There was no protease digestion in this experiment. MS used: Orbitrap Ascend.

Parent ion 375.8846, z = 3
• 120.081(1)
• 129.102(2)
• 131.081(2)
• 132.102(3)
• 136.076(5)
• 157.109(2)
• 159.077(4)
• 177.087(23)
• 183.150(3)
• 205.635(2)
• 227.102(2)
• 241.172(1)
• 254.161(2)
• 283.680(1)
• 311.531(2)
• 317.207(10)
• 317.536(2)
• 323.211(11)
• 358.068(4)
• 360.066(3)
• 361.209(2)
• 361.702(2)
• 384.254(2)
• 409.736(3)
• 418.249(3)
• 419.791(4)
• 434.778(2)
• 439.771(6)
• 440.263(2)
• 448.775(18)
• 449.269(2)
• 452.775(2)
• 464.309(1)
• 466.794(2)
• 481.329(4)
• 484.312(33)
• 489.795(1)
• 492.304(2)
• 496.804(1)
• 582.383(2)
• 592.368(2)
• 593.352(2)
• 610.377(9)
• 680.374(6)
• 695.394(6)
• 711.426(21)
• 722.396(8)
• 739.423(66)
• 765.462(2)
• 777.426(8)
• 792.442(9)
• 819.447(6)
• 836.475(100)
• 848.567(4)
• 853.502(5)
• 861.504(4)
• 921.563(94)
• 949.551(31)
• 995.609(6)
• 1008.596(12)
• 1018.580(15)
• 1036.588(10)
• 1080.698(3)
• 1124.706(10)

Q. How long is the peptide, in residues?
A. It contains 10 residues.

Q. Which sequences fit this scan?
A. RPRVTEPISA
Confidence: almost certain, 99%

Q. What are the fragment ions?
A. b7 = 836.475, a8 = 921.563, b6 = 739.423, b8 = 949.551, y2 = 177.087, a6 = 711.426, b9-H2O = 1018.580, a9 = 1008.596, b9 = 1036.588, b5 = 610.377, b6-NH3 = 722.396, b7-NH3 = 819.447, PRVTEP internal = 680.374, y2-H2O = 159.077, b7-H2O++ = 409.736, b4-NH3 = 492.304, EP internal = 227.102, b5-H2O = 592.368, b2 = 254.161, a5 = 582.383, b6-H2O++ = 361.209, b5-NH3 = 593.352, b6-NH3++ = 361.702, b3++ = 205.635